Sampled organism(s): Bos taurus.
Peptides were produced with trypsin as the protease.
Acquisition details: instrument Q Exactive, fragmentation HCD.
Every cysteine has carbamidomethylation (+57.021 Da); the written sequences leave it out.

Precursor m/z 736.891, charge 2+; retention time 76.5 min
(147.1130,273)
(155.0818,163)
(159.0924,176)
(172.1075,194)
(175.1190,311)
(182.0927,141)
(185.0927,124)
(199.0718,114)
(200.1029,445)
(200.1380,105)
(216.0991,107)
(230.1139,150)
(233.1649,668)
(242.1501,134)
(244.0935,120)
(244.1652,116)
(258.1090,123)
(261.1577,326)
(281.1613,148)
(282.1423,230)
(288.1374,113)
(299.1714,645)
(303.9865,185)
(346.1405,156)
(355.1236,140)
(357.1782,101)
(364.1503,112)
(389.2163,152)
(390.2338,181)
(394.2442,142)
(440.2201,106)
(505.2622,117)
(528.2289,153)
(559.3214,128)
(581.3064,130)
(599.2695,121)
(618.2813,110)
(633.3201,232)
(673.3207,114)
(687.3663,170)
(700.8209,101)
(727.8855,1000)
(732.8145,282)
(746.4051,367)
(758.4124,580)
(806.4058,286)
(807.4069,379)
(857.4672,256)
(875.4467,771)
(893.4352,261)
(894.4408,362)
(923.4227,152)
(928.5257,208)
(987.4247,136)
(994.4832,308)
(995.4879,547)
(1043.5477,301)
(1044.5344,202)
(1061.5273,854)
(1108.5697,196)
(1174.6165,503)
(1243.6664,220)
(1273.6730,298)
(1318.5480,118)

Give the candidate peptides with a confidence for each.
QAVLWEIQDATAK
Estimated probability: 0.99
Other contenders: none found

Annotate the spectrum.
y1 at 147.1130; immonium W at 159.0924; a2 at 172.1075; b2-18 at 182.0927; b2 at 200.1029; y2-18 at 200.1380; internal-QD-28 at 216.0991; internal-IQ at 242.1501; internal-QD at 244.0935; b3-18 at 281.1613; b3-17 at 282.1423; b3 at 299.1714; internal-IQD at 357.1782; y4 at 390.2338; b4-18 at 394.2442; y5 at 505.2622; b5-17 at 581.3064; y6 at 633.3201; parent-18^2 at 727.8855; y7 at 746.4051; y8 at 875.4467; y9 at 1061.5273; y10 at 1174.6165; y11 at 1273.6730
Further peaks fit a co-eluting peptide: ESFLTSPEELYR [z=2] - y1 at 175.1190; b3 at 364.1503; y6 at 806.4058; y7 at 893.4352; y8 at 994.4832